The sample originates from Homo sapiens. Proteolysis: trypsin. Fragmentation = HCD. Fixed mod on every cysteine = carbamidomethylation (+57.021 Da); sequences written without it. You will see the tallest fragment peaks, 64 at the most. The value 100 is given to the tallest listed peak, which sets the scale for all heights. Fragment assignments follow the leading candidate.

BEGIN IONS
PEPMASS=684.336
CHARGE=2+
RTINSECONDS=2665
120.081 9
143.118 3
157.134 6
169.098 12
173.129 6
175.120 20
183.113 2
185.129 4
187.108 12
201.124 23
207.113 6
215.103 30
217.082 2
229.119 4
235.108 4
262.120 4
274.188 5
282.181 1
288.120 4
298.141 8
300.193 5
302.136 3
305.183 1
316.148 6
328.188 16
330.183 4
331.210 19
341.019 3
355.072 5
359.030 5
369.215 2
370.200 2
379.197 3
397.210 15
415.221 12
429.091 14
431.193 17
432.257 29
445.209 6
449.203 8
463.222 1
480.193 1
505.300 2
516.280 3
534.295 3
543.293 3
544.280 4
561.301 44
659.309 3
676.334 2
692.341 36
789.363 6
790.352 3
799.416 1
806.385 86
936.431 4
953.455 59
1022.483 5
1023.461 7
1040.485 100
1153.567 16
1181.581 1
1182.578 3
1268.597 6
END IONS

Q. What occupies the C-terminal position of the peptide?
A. R (arginine).

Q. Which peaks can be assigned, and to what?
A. y9 (1040.485); y7 (806.385); y8 (953.455); y5 (561.301); y6 (692.341); b2 (215.103); y4 (432.257); internal-IS (201.124); y1 (175.120); y3 (331.210); y10 (1153.567); b3 (328.188); b4-H2O (397.210); a2 (187.108); b4 (415.221); immonium F (120.081); internal-DIS-H2O (298.141); y9-NH3 (1023.461); y11 (1268.597); internal-DIS (316.148); internal-IS-CO (173.129); b7-H2O (789.363); internal-SF-CO (207.113); a3 (300.193); y2 (274.188); y9-H2O (1022.483); internal-SF (235.108); internal-DI (229.119); internal-ETG (288.120); b5-H2O (544.280); internal-FN (262.120); b6-NH3 (659.309); y5-H2O (543.293); b7-NH3 (790.352); internal-IS-H2O (183.113); b6 (676.334); internal-DISF (463.222); internal-SFNM (480.193)

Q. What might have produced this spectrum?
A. VDISFNMETGVR
Estimated confidence: almost certain, 99%

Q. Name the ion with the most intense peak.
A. mz=1040.485; ion=y9; description=the last 9 residues (SFNMETGVR), charge 1+